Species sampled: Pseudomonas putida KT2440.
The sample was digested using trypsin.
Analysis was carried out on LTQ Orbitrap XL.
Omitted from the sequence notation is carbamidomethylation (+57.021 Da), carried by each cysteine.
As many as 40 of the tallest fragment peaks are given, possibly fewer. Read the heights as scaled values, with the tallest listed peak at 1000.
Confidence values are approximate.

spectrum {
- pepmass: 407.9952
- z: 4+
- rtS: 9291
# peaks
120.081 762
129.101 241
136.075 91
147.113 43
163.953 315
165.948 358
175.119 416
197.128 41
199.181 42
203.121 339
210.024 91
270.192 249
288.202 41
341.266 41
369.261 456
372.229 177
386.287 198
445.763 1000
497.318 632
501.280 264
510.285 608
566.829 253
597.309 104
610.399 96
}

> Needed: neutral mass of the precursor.
1627.952 Da, calculated as (m/z − 1.00728) × 4.

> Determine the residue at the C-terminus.
Arginine, written R.

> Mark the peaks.
175.12: y1 +R
372.23: y6++
445.76: y7++ +F
510.29: y8++ +E
566.83: y9++ +L
270.19: b2 +RI
369.26: b3 +V
497.32: b4 +Q
610.40: b5 +L
501.28: y8-H2O++
341.27: a3
120.08: Imm-F

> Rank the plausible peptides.
RIVQLEFAELVRR (confidence 0.99)